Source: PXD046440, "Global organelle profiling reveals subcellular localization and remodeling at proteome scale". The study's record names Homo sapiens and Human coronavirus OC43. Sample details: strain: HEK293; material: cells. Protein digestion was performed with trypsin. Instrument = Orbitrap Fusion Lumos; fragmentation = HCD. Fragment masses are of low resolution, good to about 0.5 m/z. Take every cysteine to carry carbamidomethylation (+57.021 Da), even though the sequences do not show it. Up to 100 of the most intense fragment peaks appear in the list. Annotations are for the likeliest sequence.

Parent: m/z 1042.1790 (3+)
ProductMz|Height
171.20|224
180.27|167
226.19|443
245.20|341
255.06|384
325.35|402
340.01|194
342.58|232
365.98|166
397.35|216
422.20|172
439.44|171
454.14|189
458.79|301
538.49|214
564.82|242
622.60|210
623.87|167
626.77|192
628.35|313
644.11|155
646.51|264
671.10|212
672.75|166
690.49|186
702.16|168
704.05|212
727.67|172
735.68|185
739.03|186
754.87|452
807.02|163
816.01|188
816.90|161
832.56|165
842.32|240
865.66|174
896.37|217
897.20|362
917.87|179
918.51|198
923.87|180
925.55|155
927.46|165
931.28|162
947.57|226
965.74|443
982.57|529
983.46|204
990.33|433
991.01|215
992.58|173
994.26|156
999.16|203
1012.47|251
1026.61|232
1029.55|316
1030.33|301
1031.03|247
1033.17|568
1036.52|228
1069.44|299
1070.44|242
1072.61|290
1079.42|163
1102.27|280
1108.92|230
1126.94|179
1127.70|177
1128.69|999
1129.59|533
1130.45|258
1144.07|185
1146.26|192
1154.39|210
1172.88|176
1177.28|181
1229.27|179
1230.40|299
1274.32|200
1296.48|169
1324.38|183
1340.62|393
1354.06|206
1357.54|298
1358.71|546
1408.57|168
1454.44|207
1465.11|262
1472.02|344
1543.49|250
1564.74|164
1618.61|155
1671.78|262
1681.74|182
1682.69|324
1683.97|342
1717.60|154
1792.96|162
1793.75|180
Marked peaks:
| m/z | ion |
|---|---|
| 982.57 | y8 |
| 1069.44 | y9 +S |
| 1357.54 | y11 +QC |
| 1543.49 | y13 +SV |
| 1671.78 | y14 +Q |
| 999.16 | y17++ +PQ[Deamidated]V |
| 458.79 | b8++ |
| 1029.55 | b9 +L |
| 1128.69 | b10 +V |
| 564.82 | b10++ |
| 727.67 | b13++ +PQ[Deamidated]V |
| 1012.47 | b9-NH3 |
| 171.20 | a2 |
| 1036.52 | p-H2O+++ |
| 983.46 | y8 M+1 |
| 1070.44 | y9 M+1 |
| 1129.59 | b10 M+1 |
Possible identities:
1. VVHSEHLNLVPQ[Deamidated]VQSVQCSPEESFAFR	20%
2. VVHSEHLNLVPQVQ[Deamidated]SVQCSPEESFAFR	5%
3. VVHSEHLNLVPQVQSVQCSPEESFAFR selected as M+1	5%
Precursor neutral mass: 3123.515 Da